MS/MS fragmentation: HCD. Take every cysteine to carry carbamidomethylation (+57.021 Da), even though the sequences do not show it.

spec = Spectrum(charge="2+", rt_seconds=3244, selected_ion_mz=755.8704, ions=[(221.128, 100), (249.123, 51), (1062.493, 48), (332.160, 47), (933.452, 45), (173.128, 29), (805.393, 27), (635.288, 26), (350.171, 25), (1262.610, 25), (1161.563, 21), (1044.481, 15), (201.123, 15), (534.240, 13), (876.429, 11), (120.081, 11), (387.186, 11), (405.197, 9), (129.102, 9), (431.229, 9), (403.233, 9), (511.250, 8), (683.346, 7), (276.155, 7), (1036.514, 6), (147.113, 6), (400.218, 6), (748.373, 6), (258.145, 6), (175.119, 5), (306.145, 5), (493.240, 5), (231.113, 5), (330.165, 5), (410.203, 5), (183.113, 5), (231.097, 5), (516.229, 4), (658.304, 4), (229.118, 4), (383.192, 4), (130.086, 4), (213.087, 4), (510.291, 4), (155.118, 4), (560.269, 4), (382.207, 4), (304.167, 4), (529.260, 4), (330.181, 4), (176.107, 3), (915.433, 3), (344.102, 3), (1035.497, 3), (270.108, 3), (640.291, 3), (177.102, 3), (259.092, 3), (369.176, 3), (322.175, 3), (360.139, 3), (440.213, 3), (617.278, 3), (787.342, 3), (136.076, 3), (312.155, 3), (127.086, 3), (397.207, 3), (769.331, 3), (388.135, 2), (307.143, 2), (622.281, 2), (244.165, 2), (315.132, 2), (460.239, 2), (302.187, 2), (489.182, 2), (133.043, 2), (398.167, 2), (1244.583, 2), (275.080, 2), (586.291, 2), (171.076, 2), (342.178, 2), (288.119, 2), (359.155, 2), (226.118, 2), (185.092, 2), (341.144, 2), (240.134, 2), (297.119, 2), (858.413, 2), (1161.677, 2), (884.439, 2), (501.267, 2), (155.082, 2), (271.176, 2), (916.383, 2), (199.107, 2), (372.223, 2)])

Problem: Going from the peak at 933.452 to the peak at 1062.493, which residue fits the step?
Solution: Measured gap 129.041 versus residue mass 129.043: a match to glutamate (E).

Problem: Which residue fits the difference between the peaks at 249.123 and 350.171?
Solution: Here the gap is 101.048, a match for threonine (T) with its residue mass of 101.048.

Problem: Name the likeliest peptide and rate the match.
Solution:
  TFTVEGAGLTEEQ[Deamidated]K	confident

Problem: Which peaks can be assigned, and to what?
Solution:
120.081,immonium F
129.102,y1-H2O
130.086,y1-NH3
147.113,y1
173.128,internal-TV-CO
183.113,internal-TV-H2O
201.123,internal-TV
213.087,internal-TE-H2O
221.128,a2
229.118,internal-VE
231.097,internal-TE
231.113,b2-H2O
249.123,b2
258.145,y2-H2O
259.092,internal-EE
276.155,y2
312.155,internal-TVE-H2O
315.132,internal-EGAG
322.175,a3
330.165,internal-TVE
332.160,b3-H2O
350.171,b3
360.139,internal-TEE
387.186,y3-H2O
388.135,internal-EEQ[Deamidated]
405.197,y3
431.229,b4-H2O
489.182,internal-TEEQ[Deamidated]
516.229,y4-H2O
534.240,y4
560.269,b5-H2O
617.278,y5-H2O
635.288,y5
748.373,y6
805.393,y7
858.413,y8-H2O
915.433,y9-H2O
933.452,y9
1044.481,y10-H2O
1062.493,y10
1161.563,y11
1262.610,y12

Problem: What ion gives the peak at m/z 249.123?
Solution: Ion: b2. m/z: 249.123. Corresponds to the first 2 residues (TF), charge 1+.

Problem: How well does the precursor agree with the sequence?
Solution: With a calculated m/z of 755.8672, the error comes to +4.2 ppm.

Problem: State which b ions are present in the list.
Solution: b2 and b3.